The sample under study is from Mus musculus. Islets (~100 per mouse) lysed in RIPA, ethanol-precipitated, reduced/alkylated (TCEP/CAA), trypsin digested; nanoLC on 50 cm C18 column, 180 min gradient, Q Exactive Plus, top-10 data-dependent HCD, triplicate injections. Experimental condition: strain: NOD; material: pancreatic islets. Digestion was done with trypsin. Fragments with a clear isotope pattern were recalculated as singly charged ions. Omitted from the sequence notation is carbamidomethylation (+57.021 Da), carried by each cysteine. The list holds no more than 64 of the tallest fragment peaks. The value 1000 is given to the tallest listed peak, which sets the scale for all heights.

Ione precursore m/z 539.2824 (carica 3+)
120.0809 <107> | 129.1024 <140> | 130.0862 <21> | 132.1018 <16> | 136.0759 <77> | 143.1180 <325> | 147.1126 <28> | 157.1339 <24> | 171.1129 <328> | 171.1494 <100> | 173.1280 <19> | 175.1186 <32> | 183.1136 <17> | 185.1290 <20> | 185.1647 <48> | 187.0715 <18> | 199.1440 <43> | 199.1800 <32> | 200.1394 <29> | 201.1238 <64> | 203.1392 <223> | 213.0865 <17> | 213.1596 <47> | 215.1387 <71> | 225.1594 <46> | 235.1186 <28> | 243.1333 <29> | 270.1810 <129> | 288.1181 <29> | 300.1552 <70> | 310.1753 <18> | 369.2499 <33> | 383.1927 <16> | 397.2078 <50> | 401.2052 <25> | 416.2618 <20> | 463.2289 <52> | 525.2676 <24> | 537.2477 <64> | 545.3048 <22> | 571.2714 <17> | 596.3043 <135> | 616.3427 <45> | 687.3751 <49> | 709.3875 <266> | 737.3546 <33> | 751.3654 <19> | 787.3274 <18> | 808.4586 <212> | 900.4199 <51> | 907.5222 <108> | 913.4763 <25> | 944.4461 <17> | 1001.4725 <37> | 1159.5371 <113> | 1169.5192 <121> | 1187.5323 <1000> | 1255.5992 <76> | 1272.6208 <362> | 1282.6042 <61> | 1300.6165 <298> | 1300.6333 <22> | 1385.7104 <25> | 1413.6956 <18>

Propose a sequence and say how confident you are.
LGETYKDHENIIIA (0.99)

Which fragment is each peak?
203.14: y_2; 171.11: b_2; 300.16: b_3; 401.21: b_4; 944.45: b_8; 537.25: b_9^2; 1187.53: b_10; 1300.62: b_11; 1413.70: b_12; 185.13: y_2-H2O; 383.19: b_4-H2O; 1169.52: b_10-H2O; 1282.60: b_11-H2O; 143.12: a_2; 1159.54: a_10; 1272.62: a_11; 1385.71: a_12; 187.07: int(GE); 288.12: int(GET); 136.08: imm Y

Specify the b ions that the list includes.
b2, b3, b4, b8, b9, b10, b11 and b12.

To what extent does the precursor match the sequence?
Calculated m/z 539.2824 implies an error of 0.0 ppm.